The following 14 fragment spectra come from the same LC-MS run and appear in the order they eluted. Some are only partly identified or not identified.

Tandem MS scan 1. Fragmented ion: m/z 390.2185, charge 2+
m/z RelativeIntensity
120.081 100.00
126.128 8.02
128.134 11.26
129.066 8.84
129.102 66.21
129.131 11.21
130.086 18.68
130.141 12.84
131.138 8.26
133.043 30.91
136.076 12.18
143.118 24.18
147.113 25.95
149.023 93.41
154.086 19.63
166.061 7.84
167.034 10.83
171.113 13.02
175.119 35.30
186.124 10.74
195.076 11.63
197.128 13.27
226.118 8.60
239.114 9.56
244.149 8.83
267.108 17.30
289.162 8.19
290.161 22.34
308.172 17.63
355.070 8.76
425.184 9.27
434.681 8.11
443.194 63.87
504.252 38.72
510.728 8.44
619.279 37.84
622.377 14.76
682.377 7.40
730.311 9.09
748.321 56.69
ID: PTYATVK, 35%
Neutral mass: 778.422 Da
Labelled peaks:
129.102	y1-H2O
147.113	y1
130.086	y1-NH3
171.113	a2
136.076	imm Y
682.377	y6

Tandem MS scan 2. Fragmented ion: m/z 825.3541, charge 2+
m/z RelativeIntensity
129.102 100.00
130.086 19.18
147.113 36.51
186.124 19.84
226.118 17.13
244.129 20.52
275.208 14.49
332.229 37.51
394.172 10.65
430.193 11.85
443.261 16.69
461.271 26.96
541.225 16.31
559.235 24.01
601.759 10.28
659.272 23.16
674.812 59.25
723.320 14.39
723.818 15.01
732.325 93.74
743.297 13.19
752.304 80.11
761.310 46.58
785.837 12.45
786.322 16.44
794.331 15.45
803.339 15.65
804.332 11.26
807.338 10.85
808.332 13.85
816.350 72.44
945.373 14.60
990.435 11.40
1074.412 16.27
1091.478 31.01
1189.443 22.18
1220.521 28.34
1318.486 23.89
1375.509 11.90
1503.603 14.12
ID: none found
Neutral mass: 1648.694 Da

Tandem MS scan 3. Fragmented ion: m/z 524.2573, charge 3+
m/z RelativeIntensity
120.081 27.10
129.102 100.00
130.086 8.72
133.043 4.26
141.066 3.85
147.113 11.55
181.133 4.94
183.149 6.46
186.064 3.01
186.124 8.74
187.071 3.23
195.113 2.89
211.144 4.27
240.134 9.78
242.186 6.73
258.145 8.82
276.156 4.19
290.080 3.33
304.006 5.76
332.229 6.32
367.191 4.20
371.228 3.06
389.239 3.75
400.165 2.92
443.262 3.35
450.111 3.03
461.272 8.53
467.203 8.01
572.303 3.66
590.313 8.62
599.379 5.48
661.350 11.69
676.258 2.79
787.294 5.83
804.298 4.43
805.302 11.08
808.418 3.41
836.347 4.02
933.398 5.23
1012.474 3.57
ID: LKEC[Carbamidomethyl]C[Carbamidomethyl]EKPLLEK with an aluminium ion in place of three protons (+23.958 Da); the site is not settled, 90%
Protein: Albumin (ALB, P02768) | Location: 299-310 | Neutral mass: 1569.750 Da
Labelled peaks:
129.102	y1-H2O
147.113	y1
258.145	y2-H2O
130.086	y1-NH3
242.186	b2
599.379	y5
133.043	imm C(cam)
276.156	y2
389.239	y3
371.228	b3

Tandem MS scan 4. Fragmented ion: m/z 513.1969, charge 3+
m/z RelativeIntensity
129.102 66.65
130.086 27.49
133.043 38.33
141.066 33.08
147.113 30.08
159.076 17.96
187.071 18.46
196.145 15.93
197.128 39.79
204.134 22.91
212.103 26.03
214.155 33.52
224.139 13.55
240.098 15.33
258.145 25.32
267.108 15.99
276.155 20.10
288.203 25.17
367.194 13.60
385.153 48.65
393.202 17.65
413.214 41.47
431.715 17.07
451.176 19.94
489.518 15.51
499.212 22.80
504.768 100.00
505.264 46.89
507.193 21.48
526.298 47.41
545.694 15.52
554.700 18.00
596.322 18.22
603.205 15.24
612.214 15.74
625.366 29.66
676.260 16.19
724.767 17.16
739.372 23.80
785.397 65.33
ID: ADDKETC[Carbamidomethyl]FAEEGK and a calcium ion in place of two protons (+37.947 Da), position not fixed by the fragments, 40%
Neutral mass: 1536.569 Da
Labelled peaks:
129.102	y1-H2O
133.043	imm C(cam)
147.113	y1
130.086	y1-NH3
204.134	y2
507.193	precursor-H2O^3+
451.176	y11^3+
187.071	b2
554.700	y9^2+
159.076	a2
724.767	y12-H2O^2+
676.260	y11^2+
545.694	y9-H2O^2+
489.518	y12^3+
603.205	b10^2+

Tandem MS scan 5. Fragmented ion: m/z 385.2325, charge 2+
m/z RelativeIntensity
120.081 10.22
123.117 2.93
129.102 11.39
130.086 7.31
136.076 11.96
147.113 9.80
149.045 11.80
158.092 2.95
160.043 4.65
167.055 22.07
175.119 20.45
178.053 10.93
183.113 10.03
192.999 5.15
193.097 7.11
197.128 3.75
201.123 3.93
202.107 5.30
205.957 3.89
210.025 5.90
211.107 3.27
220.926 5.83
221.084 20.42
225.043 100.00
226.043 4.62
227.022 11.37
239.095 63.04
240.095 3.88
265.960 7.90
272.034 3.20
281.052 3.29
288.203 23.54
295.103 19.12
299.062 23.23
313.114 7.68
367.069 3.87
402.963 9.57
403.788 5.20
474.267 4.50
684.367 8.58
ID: LT[Dehydrated]VADIR, 35%
Neutral mass: 768.450 Da
Labelled peaks:
288.203	y2
175.119	y1
474.267	y4
197.128	b2
158.092	y1-NH3

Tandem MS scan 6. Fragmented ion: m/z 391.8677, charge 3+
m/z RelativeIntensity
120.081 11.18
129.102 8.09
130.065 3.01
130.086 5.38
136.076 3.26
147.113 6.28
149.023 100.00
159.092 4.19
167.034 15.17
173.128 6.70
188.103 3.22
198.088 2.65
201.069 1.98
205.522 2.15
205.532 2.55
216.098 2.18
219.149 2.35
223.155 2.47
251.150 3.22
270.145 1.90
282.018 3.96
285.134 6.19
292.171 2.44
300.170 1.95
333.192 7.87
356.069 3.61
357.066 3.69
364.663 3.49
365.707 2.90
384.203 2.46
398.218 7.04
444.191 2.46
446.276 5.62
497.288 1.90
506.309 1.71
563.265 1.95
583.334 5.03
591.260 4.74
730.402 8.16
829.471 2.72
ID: M[Oxidation]NT[Dehydrated]VFHIWK, 85%
Molecular formula: C56H80N14O12S | Precursor error: +1.0 ppm | Protein: Protein NipSnap homolog 3A (NIPSNAP3A, Q9UFN0) | Location: 81-89 | Neutral mass: 1172.581 Da | Order not fixed by the main ion series: M1-T3
Labelled peaks:
120.081	imm F
730.402	y5
129.102	y1-H2O
333.192	y2
398.218	FHI internal
147.113	y1
446.276	y3
130.086	y1-NH3
583.334	y4
591.260	b5
159.092	imm W
364.663	b6^2+
365.707	y5^2+
829.471	y6
198.088	b2-CH4SO
444.191	b4
384.203	VFH internal
292.171	y4^2+
563.265	a5
497.288	VFHI internal

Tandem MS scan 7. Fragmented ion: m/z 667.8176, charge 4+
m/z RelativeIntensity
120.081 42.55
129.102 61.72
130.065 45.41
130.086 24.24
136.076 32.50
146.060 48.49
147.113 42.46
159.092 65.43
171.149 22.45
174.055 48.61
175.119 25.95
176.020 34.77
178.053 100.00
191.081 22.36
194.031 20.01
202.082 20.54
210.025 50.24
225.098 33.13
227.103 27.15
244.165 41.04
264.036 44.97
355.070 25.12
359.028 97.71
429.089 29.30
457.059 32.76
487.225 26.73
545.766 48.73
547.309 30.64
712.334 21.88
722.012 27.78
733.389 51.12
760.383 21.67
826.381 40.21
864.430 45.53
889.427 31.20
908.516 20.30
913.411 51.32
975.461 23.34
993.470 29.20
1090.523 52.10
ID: DDVHAKDNTRPGANSPEMWSEAIK, 90%
Molecular formula: C112H174N34O40S | Precursor error: +2.5 ppm | Protein: ATP-dependent RNA helicase DDX1 (DDX1, Q92499) | Location: 467-490 | Neutral mass: 2667.241 Da | Order not fixed by the main ion series: D1-S15, S20-I23
Labelled peaks:
159.092	imm W
129.102	y1-H2O
1090.523	y9
733.389	y6
545.766	y9^2+
864.430	y7
147.113	y1
547.309	y5
993.470	y8
487.225	DNTR internal
130.086	y1-NH3
975.461	y8-H2O

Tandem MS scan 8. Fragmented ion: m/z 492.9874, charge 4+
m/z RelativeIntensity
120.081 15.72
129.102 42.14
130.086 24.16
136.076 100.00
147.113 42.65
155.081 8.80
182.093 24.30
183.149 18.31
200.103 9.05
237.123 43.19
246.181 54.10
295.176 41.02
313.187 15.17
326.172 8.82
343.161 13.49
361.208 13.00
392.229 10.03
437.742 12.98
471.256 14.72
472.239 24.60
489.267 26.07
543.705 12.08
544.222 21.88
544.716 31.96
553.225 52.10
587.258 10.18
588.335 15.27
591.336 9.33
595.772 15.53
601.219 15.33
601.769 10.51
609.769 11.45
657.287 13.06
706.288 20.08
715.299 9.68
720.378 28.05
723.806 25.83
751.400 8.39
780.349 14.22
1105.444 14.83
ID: QAIPLDENEGIYVQDVK + a calcium ion in place of two protons (+37.947 Da) (site open), 90%
Protein: Major vault protein (MVP, Q14764) | Location: 378-394 | Neutral mass: 1967.920 Da
Labelled peaks:
136.076	imm Y
246.181	y2
147.113	y1
129.102	y1-H2O
295.176	b3-H2O
489.267	y4
723.806	y12^2+
472.239	y4-NH3
182.093	b2-H2O
130.086	y1-NH3
588.335	y5
313.187	b3
1105.444	b10
471.256	y4-H2O
780.349	y13^2+
343.161	VQD internal
361.208	y3
392.229	b4-H2O
715.299	y12-NH3^2+
200.103	b2
751.400	y6

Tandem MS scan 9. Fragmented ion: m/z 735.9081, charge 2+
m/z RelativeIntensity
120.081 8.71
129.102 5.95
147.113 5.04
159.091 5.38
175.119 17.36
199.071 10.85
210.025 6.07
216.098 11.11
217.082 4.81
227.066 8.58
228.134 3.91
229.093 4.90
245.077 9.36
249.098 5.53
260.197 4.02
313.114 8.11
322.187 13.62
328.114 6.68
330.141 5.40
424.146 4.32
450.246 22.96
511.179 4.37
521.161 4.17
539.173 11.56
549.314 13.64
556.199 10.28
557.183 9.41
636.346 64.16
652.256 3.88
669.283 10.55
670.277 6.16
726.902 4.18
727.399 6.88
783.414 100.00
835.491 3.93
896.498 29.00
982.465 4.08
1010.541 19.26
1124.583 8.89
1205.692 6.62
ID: QHAWLPLTIEIK plus a sodium ion in place of a proton (+21.982 Da), site not determined, 40%
Neutral mass: 1469.802 Da
Labelled peaks:
727.399	precursor-NH3^2+
1205.692	y10
129.102	y1-H2O
249.098	b2-NH3
159.091	imm W
147.113	y1
726.902	precursor-H2O^2+
260.197	y2
835.491	y7

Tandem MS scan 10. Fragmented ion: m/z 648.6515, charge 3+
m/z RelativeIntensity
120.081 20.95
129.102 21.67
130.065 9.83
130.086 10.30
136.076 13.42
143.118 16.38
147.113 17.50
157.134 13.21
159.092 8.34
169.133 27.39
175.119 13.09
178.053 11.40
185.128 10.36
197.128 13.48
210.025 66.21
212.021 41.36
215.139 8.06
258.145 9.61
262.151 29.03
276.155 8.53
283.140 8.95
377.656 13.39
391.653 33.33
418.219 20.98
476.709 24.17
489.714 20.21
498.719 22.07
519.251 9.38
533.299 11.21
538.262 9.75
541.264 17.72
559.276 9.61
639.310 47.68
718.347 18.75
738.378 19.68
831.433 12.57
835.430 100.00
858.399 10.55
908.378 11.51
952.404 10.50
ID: LATQSNEITIPVTFESR + a calcium ion in place of two protons (+37.947 Da) (site open), 40%
Neutral mass: 1942.933 Da
Labelled peaks:
835.430	y7
639.310	y5
262.151	y2
418.219	y7^2+
120.081	imm F
738.378	y6
157.134	a2
175.119	y1
185.128	b2
538.262	y4

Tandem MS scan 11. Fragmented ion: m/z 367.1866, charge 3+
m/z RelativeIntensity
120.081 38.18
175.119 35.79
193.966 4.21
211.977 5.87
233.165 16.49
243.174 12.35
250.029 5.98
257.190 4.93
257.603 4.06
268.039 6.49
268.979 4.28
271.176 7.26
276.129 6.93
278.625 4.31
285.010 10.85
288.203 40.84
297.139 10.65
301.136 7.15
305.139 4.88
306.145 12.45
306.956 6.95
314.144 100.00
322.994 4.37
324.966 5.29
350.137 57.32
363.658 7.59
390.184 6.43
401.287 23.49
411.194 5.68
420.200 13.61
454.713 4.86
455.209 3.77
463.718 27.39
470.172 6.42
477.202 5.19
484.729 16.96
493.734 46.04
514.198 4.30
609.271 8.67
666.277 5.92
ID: LFLDGDILR + a calcium ion in place of two protons (+37.947 Da) (site open), 90%
Neutral mass: 1098.538 Da
Labelled peaks:
493.734	y8^2+
288.203	y2
120.081	imm F
175.119	y1
401.287	y3
484.729	y8-H2O^2+
233.165	a2
420.200	y7^2+
306.145	y5^2+
297.139	y5-H2O^2+
363.658	y6^2+
271.176	y2-NH3
411.194	y7-H2O^2+

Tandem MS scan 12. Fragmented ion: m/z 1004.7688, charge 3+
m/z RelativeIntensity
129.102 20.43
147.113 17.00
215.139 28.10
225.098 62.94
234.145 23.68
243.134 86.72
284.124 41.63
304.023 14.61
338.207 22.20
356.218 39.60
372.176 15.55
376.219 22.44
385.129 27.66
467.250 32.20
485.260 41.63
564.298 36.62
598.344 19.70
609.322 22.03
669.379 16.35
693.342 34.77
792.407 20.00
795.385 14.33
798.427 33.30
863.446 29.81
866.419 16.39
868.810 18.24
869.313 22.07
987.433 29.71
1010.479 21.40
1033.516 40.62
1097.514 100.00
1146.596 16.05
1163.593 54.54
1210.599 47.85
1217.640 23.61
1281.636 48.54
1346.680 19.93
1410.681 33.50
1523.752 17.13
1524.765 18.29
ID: SHC[Carbamidomethyl]IAEVENDEMPADLPSLAADFVESK, carrying a calcium ion in place of two protons (+37.947 Da) at an undetermined site, 40%
Neutral mass: 3011.285 Da
Labelled peaks:
225.098	b2
1163.593	y11
284.124	PAD internal
385.129	b3
234.145	y2
869.313	b15^2+ iso1
609.322	y5
129.102	y1-H2O
868.810	b15^2+
147.113	y1
866.419	y8
795.385	y7

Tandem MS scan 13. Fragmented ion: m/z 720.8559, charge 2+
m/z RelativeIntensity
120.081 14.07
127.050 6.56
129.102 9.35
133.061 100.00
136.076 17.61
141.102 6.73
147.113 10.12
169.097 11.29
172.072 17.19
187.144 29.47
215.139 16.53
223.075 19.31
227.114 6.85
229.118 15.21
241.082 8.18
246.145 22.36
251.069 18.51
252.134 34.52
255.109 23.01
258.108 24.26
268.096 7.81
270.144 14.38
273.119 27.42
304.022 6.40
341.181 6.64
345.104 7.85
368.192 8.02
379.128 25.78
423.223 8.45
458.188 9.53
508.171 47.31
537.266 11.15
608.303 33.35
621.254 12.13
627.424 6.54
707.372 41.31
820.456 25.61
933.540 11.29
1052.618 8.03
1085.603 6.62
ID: C[Trioxidation]VQELLVANFEK, 85%
Molecular formula: C62H101N15O22S | Precursor error: +0.4 ppm | Protein: NACHT, LRR and PYD domains-containing protein 4 (NLRP4, Q96MN2) | Location: 479-490 | Neutral mass: 1439.697 Da | Order not fixed by the main ion series: C1-V2, F10-E11
Labelled peaks:
508.171	b4
707.372	y6
608.303	y5
379.128	b3
820.456	y7
223.075	a2
251.069	b2
120.081	imm F
621.254	b5
933.540	y8
537.266	y4
147.113	y1
129.102	y1-H2O
423.223	y3

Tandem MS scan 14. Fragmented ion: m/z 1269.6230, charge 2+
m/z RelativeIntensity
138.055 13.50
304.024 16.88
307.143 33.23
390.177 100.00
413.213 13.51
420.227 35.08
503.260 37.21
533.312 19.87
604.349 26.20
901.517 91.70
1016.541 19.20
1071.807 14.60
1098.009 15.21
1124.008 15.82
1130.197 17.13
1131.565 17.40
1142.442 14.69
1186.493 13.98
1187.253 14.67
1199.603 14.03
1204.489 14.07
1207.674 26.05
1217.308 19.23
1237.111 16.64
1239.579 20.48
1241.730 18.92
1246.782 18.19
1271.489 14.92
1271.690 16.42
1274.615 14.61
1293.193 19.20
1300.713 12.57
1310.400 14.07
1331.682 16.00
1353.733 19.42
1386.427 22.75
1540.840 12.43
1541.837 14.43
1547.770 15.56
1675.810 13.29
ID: NFQILDMENTSLDDPSLAILC[Carbamidomethyl]K with an M+1 precursor, 98%
Molecular formula: C109H177N27O38S2 | Protein: NACHT, LRR and PYD domains-containing protein 9 (NLRP9, Q7RTR0) | Location: 631-652 | Neutral mass: 2537.231 Da (M+1 peak) | Order not fixed by the main ion series: N1-Q3, L5-M7, E8-T10, S11-L12, P15-L17, C21-K22
Labelled peaks:
390.177	b3
901.517	y8
503.260	b4
420.227	y3
307.143	y2
604.349	y5
533.312	y4
1016.541	y9
1131.565	y10
1331.682	y12
1675.810	y15

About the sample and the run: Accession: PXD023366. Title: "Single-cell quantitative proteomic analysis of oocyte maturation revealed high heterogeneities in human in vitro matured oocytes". Organism of origin: Homo sapiens. Conditions of this sample: material: oocyte (single cell); time: metaphase II; treatment: in vitro maturation. Protease for the digest: trypsin. The peptide ions were fragmented by HCD; the mass spectrometer was Q Exactive HF.